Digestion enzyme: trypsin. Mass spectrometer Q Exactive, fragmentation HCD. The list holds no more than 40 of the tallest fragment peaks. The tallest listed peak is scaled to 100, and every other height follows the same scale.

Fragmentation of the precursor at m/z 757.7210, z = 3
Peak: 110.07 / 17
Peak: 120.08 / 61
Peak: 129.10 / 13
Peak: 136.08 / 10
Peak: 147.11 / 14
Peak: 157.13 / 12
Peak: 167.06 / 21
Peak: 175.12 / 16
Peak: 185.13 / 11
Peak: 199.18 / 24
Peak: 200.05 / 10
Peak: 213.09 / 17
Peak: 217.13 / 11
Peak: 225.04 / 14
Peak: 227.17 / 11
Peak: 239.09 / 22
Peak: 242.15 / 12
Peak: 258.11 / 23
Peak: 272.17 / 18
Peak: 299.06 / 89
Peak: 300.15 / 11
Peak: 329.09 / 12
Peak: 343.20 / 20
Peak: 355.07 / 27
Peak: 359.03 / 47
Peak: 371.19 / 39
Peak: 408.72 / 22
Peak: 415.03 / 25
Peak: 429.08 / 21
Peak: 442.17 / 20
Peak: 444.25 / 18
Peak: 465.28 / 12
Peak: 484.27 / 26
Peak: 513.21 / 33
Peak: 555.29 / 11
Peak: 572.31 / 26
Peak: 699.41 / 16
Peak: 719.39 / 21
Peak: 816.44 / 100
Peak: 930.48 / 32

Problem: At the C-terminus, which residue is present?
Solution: Arginine, written R.

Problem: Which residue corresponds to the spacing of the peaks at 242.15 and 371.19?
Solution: Gap 129.04: glutamate (E), residue mass 129.04.

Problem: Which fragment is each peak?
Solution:
120.08 immonium F
157.13 a2
175.12 y1
185.13 b2
199.18 internal II-CO
213.09 internal PD
227.17 internal II
242.15 b3
258.11 internal QE
272.17 y2
300.15 internal GEI
343.20 a4
371.19 b4
408.72 y7²⁺
444.25 y4
484.27 b5
555.29 y5-NH3
572.31 y5
719.39 y6
816.44 y7
930.48 y8

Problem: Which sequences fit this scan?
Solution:
* IAGEIIQEPDAGFNPFQTAPR	99%

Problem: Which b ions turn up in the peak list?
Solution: b2, b3, b4 and b5.

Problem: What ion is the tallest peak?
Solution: Ion: y7. m/z: 816.44. Corresponds to the last 7 residues (PFQTAPR), charge 1+.

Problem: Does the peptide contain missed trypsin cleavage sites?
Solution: None.